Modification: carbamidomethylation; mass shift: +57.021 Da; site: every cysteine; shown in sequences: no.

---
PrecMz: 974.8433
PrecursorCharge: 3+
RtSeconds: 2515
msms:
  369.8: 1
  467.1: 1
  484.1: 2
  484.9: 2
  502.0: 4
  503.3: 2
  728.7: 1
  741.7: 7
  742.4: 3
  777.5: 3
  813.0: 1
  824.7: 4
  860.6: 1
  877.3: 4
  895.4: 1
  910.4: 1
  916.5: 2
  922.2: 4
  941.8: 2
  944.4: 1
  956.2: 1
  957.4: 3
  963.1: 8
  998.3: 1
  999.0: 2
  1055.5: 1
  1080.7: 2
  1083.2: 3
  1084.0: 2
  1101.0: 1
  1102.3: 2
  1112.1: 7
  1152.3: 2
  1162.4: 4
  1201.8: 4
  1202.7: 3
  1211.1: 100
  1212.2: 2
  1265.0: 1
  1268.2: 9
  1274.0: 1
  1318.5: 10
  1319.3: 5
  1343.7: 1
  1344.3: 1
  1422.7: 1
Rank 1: ASQTNPTGGILEEAAPIHVSNIM[Dioxidation]LIDAK
Posterior probability: 80%
Marked peaks: y(14)²⁺ = 777.5; y(16)²⁺ = 877.3; y(21)²⁺ = 1112.1; y(23)²⁺ = 1211.1; y(24)²⁺ = 1268.2; y(25)²⁺ = 1318.5; y(26)³⁺ = 922.2; b(5) = 502.0

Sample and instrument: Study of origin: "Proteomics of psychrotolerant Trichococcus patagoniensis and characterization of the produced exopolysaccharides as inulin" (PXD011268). In terms of species, the sample is from Trichococcus patagoniensis. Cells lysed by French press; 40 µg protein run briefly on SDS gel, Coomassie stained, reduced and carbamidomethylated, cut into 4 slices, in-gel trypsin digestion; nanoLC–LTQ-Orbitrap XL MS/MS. Recorded for this sample: strain: DSM 18806T; material: cells; treatment: growth at 0 °C; extract: French press lysate, in-gel tryptic digest; fraction: gel slice d. The digest was prepared with trypsin. Fragmentation was done with CID. MS2 resolution: low (0.5 m/z tolerance).